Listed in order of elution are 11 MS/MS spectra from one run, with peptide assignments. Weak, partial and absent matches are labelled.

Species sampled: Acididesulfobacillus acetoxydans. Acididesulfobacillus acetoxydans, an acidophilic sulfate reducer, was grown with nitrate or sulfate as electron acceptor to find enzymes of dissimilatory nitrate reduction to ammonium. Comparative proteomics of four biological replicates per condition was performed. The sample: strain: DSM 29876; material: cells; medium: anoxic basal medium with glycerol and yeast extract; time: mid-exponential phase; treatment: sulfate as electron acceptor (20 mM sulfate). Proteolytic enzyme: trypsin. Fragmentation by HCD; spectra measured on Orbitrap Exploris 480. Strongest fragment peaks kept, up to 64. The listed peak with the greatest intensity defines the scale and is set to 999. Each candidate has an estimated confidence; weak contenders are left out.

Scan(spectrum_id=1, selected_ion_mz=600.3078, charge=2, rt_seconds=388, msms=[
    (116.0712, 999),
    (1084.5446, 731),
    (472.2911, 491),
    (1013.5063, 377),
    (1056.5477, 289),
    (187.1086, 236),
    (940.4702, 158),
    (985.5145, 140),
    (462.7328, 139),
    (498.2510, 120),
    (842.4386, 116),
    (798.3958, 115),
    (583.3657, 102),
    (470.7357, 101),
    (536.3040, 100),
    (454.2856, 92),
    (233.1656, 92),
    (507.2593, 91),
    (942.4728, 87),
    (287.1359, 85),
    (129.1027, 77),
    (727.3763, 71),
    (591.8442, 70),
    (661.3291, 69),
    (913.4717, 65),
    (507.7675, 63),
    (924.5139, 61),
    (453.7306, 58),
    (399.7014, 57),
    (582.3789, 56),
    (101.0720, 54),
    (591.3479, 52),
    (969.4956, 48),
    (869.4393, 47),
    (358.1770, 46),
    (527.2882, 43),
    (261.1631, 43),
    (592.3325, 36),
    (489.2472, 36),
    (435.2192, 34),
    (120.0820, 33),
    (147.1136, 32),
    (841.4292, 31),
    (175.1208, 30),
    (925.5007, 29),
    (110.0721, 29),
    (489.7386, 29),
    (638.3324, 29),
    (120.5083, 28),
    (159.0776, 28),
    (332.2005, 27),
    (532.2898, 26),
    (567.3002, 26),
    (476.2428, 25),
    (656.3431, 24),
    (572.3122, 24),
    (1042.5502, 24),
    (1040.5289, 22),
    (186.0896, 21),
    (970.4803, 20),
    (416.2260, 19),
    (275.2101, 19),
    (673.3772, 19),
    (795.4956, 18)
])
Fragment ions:
- y1, 116.07
- b11, 1084.54
- b10, 1013.51
- a11, 1056.55
- y2, 187.11
- a10, 985.51
- b9-H2O++, 462.73
- b10-H2O++, 498.25
- y8, 842.44
- b10++, 507.26
- b9, 942.47
- b3, 287.14
- y7-H2O, 727.38
- y9, 913.47
- imm(Q), 101.07
- b4, 358.18
- b8, 841.43
- b2, 159.08
- PRETTA internal, 656.34
- GQ internal, 186.09
Peptide: TGQAPRETTAAP - almost certain
Formula: C49H82N16O19

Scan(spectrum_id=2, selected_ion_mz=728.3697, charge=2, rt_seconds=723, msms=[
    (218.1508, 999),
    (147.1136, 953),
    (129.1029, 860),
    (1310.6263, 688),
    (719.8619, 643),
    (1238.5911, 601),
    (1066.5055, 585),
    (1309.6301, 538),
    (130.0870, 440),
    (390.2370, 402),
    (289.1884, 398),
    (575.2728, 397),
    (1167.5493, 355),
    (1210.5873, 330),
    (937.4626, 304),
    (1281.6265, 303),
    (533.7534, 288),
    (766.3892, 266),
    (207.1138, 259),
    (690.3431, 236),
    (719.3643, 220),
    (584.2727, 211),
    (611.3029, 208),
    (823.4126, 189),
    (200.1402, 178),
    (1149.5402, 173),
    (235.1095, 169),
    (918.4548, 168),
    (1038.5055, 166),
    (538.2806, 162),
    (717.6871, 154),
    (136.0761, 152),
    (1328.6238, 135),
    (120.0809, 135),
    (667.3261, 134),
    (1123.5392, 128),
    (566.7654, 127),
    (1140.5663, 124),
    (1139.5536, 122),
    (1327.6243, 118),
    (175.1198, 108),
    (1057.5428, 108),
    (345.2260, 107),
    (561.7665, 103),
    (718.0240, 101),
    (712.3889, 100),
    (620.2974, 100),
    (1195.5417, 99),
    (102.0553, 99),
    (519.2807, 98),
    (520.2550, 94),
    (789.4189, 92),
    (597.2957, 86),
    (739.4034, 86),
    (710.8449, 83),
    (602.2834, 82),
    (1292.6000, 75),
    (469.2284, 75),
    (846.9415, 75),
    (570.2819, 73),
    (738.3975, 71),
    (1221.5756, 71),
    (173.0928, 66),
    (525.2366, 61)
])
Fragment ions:
- y2, 218.15
- y1, 147.11
- y1-H2O, 129.10
- b12 isotope, 1310.63
- parent-NH3++, 719.86
- b11, 1238.59
- b9, 1066.51
- b12, 1309.63
- y1-NH3, 130.09
- y4, 390.24
- y3, 289.19
- b10-H2O++, 575.27
- b10, 1167.55
- a11, 1210.59
- b8, 937.46
- a12, 1281.63
- b9++, 533.75
- b6, 766.39
- a2, 207.11
- y7, 690.34
- parent-H2O++, 719.36
- b10++, 584.27
- b7, 823.41
- y2-H2O, 200.14
- b10-H2O, 1149.54
- b2, 235.11
- y9, 918.45
- a9, 1038.51
- b4, 538.28
- imm(Y), 136.08
- imm(F), 120.08
- b5, 667.33
- a10 isotope, 1140.57
- a10, 1139.55
- y10-NH3, 1057.54
- imm(E), 102.06
- y5, 519.28
- y8, 789.42
- b12-NH3, 1292.60
- b8++, 469.23
- a6, 738.40
- b11-NH3, 1221.58
- TA internal, 173.09
- b9-NH3++, 525.24
Peptide: AYFREVGNETAAK - almost certain
Formula: C64H98N18O21

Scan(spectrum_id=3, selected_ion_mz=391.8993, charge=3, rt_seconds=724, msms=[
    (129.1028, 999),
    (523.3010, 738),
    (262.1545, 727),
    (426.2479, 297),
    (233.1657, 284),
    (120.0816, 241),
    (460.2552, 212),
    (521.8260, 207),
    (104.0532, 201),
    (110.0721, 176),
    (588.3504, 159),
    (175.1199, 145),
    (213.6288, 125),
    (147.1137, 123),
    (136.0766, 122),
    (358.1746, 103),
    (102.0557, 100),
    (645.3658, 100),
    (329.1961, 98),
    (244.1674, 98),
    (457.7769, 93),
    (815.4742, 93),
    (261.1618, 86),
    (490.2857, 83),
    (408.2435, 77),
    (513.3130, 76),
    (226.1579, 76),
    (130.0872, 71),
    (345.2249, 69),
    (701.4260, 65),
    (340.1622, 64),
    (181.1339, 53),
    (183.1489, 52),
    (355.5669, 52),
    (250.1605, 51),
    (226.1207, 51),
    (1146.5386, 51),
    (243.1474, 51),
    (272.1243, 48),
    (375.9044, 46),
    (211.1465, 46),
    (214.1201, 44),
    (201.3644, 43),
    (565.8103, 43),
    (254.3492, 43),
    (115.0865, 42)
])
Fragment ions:
- y4, 460.26
- y9++, 521.83
- imm(M), 104.05
- y5, 588.35
- y1, 175.12
- y8++, 457.78
- y7, 815.47
- y7++, 408.24
- y9-NH3++, 513.31
- y3, 345.22
- y6, 701.43
Peptide: MKVNLKDVAR - almost certain
Formula: C50H92N16O14S

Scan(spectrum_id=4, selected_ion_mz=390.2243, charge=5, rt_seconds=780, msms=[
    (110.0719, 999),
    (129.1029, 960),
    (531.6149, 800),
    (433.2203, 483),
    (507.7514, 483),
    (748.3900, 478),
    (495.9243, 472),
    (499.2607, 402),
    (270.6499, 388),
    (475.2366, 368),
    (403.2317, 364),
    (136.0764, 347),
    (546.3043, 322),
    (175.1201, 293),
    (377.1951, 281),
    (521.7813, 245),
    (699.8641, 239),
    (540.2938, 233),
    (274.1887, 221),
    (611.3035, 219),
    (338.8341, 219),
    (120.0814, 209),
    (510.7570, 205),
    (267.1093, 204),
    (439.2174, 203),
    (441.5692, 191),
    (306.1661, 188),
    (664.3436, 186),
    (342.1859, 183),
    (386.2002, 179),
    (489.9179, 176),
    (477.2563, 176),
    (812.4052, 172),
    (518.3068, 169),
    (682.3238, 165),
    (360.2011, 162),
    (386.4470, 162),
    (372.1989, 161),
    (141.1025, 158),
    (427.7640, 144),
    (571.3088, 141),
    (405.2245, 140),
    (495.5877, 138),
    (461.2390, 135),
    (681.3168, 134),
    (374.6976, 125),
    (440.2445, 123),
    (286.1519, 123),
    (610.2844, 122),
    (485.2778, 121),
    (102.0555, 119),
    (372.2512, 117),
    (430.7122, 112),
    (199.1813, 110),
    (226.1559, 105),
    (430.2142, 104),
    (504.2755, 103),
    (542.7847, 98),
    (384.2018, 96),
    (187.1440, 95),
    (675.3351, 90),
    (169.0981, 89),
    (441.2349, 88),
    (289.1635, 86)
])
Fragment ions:
- imm(H), 110.07
- y1-H2O, 129.10
- y14+++, 531.61
- y13++, 748.39
- y13+++, 499.26
- imm(Y), 136.08
- y8++, 521.78
- y12++, 699.86
- y11++, 664.34
- y9++, 571.31
- y7++, 440.24
- imm(E), 102.06
- a2, 199.18
- y2-H2O, 226.16
Peptide: IIKPPAGEVYHRVENPK - highly likely
Formula: C89H143N25O24
Apparently also in the isolation window: REFIHEHAHEVR [z=4] - y1 175.12, y2 274.19, b2 286.15, y3 403.23, b3 433.22, y4 540.29, b4 546.30, b6 812.41

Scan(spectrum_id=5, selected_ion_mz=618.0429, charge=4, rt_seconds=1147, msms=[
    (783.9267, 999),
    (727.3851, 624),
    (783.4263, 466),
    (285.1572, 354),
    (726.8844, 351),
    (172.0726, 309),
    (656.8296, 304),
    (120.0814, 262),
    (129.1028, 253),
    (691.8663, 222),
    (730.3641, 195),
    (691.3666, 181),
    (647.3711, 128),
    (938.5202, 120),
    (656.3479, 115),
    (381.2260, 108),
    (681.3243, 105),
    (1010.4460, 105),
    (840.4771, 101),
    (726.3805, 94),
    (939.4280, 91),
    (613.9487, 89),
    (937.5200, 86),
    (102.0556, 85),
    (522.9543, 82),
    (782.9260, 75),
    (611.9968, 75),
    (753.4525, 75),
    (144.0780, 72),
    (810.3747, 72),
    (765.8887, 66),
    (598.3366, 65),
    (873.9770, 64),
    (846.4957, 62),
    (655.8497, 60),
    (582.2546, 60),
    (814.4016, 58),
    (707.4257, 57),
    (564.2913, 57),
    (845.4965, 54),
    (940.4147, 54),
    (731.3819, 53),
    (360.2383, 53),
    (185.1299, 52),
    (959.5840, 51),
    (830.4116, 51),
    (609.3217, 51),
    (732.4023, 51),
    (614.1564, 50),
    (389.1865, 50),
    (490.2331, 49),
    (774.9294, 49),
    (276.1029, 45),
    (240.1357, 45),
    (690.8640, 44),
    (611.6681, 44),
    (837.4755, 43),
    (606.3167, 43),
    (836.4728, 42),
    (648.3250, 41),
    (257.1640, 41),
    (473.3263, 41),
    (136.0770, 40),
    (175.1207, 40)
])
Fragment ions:
- y13++, 656.83
- imm(F), 120.08
- y1-H2O, 129.10
- y14++, 730.36
- y3, 381.23
- b6, 681.32
- b9, 1010.45
- b8, 939.43
- imm(E), 102.06
- b7, 810.37
- y15++, 765.89
- b5, 582.25
- y8, 814.40
- y11++, 564.29
- y16++, 830.41
- y13-NH3++, 648.33
Peptide: TDVHEVEEAFGQGQKGSSAMPHK - highly likely
Formula: C104H161N31O37S
Apparently also in the isolation window: NGIIAADEKTEAYLKGR [z=3] - b2 172.07, y1 175.12, b3 285.16, y3 360.24, y4 473.33, y6 707.43, y7 836.47, y8 937.52

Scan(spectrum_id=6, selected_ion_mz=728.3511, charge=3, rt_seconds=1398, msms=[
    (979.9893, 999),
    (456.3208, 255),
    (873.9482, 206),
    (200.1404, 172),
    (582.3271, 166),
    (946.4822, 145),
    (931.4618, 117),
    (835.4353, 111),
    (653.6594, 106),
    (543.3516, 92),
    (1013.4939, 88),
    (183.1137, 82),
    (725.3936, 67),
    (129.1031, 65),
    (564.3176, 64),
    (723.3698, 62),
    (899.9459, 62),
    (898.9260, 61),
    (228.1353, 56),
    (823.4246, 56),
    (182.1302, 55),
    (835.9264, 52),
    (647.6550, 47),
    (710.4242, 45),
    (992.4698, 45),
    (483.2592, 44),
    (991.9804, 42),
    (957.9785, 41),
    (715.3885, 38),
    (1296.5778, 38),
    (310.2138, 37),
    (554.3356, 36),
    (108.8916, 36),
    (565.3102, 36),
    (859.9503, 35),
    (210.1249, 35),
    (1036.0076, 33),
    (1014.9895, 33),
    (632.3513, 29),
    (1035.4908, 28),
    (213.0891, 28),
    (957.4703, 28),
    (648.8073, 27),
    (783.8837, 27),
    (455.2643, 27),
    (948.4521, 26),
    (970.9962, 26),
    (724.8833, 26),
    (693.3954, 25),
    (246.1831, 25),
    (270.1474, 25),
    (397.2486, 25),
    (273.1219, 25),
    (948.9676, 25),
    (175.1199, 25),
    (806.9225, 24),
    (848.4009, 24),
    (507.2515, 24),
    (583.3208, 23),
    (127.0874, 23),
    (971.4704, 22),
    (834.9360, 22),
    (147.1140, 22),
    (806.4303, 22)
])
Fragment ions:
- b2-H2O, 183.11
- y1-H2O, 129.10
- y16++, 898.93
- y18++, 991.98
- y19++, 1035.49
- y14++, 783.88
- y17++, 948.45
- b3-H2O, 270.15
- y15++, 848.40
- y1, 147.11
Peptide: LSSVTESEEFSRNLAAEGEK - highly likely
Formula: C91H147N25O37

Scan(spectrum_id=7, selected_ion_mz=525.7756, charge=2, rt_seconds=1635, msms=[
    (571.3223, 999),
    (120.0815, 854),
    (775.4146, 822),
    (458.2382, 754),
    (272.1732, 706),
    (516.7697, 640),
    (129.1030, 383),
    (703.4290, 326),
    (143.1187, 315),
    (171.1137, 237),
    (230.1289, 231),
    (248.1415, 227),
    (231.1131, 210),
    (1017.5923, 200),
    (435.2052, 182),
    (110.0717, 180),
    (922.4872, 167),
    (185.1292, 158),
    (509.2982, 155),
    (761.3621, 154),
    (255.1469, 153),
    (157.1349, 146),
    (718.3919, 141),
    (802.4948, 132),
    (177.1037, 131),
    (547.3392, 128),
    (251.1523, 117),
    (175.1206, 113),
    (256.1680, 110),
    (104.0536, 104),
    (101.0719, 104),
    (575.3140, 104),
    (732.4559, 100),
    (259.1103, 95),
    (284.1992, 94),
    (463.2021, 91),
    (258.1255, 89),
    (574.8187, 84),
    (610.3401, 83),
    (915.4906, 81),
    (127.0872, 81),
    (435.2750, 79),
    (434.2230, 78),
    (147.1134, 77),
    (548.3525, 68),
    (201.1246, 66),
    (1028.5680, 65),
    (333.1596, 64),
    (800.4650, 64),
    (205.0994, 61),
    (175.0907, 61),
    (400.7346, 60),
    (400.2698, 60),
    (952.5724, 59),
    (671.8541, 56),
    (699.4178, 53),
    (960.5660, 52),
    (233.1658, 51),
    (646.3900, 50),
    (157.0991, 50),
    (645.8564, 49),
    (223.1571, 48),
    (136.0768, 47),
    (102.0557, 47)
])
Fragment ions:
- y5, 571.32
- imm(F), 120.08
- y7, 775.41
- y4, 458.24
- y2, 272.17
- parent-H2O++, 516.77
- a2, 248.14
- y8, 922.49
- b7-H2O, 761.36
- y2-NH3, 255.15
- y6, 718.39
- FG-CO internal, 177.10
- y1, 175.12
- a1, 101.07
- b2-NH3, 259.11
- b4-NH3, 463.20
- b2-H2O, 258.13
- b3, 333.16
- FG internal, 205.10
- imm(E), 102.06
Peptide: QFGFLGEPR - almost certain
Formula: C49H71N13O13
Apparently also in the isolation window: AVLAAMGGTVGVFKPR [z=3] - b2 171.11, b3 284.20, y3 400.27, y4 547.34, y6 703.43, y7 802.49, y9 960.57, y10 1017.59

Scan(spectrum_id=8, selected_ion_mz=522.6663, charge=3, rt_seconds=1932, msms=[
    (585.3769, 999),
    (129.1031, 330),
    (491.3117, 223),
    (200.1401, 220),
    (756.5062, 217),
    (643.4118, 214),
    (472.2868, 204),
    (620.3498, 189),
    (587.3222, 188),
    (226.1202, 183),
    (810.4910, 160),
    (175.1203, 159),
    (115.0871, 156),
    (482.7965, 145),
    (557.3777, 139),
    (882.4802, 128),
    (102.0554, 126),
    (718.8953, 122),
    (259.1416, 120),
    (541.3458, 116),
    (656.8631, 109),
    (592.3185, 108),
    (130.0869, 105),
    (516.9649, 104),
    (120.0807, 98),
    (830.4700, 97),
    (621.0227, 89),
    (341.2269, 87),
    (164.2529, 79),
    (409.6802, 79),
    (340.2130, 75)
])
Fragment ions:
- b5, 585.38
- y1-H2O, 129.10
- y9++, 491.31
- y7, 756.51
- y6, 643.41
- b4, 472.29
- PQ internal, 226.12
- b7, 810.49
- y9-NH3++, 482.80
- a5, 557.38
- y1-NH3, 130.09
Peptide: TRLTLPQLNIGVLK - highly likely
Formula: C71H128N20O19

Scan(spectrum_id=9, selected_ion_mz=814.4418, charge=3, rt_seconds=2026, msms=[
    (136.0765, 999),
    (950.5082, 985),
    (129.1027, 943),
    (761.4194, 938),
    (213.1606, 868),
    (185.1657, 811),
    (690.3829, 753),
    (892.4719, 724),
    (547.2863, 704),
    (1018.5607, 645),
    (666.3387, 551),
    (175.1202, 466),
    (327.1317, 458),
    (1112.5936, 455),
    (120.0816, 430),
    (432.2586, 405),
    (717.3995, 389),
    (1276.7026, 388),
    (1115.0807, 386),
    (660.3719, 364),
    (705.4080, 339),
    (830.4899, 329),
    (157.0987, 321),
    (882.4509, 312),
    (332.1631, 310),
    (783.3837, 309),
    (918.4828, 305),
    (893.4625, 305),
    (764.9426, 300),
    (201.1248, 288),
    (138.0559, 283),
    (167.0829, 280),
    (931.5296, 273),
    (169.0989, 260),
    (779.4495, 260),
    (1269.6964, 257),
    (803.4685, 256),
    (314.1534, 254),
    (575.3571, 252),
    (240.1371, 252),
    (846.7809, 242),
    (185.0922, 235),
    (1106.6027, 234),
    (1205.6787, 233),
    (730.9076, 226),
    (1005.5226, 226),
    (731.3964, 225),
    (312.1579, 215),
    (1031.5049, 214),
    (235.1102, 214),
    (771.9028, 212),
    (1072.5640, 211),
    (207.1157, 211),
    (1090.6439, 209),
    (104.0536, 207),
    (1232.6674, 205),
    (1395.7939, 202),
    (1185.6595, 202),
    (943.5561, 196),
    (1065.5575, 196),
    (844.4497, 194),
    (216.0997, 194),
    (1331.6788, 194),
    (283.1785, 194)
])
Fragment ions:
- y17++, 950.51
- b2, 213.16
- a2, 185.17
- y6, 690.38
- y9, 1018.56
- y1, 175.12
- y20++, 1115.08
- y16-NH3++, 893.46
- y8, 931.53
- y7, 803.47
- y5, 575.36
- y11, 1232.67
- y19++, 1065.56
- PGK internal, 283.18
Peptide: VIVTEPGKWAQDVSQIDLTVSR - highly likely
Formula: C108H177N29O35

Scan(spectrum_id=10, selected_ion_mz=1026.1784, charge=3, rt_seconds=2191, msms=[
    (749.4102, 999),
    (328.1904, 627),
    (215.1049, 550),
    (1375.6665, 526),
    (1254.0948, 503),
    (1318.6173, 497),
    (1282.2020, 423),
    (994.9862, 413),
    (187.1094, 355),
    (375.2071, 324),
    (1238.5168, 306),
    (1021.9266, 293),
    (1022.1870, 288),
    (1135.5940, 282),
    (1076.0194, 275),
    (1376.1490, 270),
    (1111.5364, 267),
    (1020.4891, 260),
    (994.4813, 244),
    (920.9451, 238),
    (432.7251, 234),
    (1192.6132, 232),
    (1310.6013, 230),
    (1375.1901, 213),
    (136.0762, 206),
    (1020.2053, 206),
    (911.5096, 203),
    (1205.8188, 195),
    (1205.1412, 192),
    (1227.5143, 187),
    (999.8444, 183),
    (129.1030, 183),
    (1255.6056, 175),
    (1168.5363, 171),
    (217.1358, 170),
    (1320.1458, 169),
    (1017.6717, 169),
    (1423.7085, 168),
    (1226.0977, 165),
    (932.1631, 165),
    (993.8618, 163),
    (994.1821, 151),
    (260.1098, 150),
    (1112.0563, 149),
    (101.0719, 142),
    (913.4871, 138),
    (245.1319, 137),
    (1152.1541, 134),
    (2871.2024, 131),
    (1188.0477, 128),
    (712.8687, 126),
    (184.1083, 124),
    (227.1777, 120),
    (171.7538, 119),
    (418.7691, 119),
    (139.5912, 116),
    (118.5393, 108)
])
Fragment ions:
- y6, 749.41
- b3, 328.19
- b2, 215.10
- y23++, 1254.09
- y24++, 1318.62
- y18++ isotope, 994.99
- a2, 187.11
- y6++, 375.21
- y19++, 1076.02
- y20++, 1111.54
- parent-NH3+++, 1020.49
- y18++, 994.48
- y17++, 920.95
- y7++, 432.73
- imm(Y), 136.08
- y21++, 1168.54
- PF-CO internal, 217.14
- y12, 1423.71
- PF internal, 245.13
- LL internal, 227.18
Peptide: DVLLEGNNAYFGTGSDTPFTIDPYTGRR - highly likely
Formula: C136H202N36O46

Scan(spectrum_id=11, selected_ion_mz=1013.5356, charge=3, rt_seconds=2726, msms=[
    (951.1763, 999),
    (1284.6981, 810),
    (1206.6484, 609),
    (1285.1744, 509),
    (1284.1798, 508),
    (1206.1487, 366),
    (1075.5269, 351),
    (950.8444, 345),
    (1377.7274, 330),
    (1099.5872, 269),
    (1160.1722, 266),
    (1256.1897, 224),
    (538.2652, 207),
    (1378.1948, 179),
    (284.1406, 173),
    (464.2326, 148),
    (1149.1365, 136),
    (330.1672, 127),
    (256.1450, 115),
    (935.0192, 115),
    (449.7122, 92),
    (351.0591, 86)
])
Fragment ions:
- y26+++ isotope, 951.18
- y22++ isotope, 1206.65
- y24++, 1284.18
- y22++, 1206.15
- y10, 1075.53
- y26+++, 950.84
- y20++, 1099.59
- y10++, 538.27
- y4, 464.23
- y21++, 1149.14
Peptide: TSPWGVNVNAVEIRDVILPSALQDAMSR - about even